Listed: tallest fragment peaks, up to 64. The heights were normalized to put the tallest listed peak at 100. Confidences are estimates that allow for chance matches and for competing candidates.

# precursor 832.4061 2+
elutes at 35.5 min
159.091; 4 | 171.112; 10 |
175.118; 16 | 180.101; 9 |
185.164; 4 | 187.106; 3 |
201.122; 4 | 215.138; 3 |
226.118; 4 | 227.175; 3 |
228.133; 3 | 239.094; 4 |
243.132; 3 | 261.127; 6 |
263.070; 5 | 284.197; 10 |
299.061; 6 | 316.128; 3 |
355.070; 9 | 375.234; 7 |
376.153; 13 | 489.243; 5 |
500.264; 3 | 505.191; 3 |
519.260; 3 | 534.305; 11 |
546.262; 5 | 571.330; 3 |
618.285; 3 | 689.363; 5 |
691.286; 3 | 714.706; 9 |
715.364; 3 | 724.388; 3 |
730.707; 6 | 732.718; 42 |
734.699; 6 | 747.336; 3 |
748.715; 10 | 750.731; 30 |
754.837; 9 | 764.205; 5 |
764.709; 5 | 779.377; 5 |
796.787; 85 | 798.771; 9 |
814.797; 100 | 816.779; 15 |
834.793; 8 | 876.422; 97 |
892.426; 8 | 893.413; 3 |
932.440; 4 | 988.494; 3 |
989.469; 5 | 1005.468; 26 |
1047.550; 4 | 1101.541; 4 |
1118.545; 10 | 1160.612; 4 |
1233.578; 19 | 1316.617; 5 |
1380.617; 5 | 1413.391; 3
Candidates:
#1 AVLM(ox)DLEPGTMDSIR 0.99
Modified residues: oxidation on M4; Formula: C69H118N18O25S2; Explained intensity: 32%; Bonds covered: 9 of 14; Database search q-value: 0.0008; Stretches of unproven order: A1-V2, G9-D12, S13-I14
Annotation:
171.112 → b2
175.118 → y1
284.197 → b3
375.234 → y3
376.153 → internal LM(ox)D
546.262 → b5
724.388 → b7-CH4SO
779.377 → y7
876.422 → y8
1005.468 → y9
1101.541 → y10-NH3
1118.545 → y10
1233.578 → y11
1316.617 → y12-CH4SO
1380.617 → y12

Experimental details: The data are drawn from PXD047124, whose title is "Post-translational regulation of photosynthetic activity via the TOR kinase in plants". Origin (species): Nicotiana benthamiana. The study asks how TOR kinase regulates the chloroplast ppGpp synthase RSH3. Proteomic runs in Nicotiana benthamiana leaves test proximity labelling of proteins by TurboID-LST8 against a TurboID-YFP control (with or without co-expressed RSH3-GFP, 30 min or 2 h biotin). They also map phosphosites on immunoprecipitated RSH3 N-terminal region-GFP after TOR inhibition with AZD-8055 or a mock control. Conditions of this sample: material: leaf; treatment: AZD-8055 (TOR inhibitor); dose: 10 µM. Proteolysis: trypsin. Instrument = Q Exactive; fragmentation = HCD.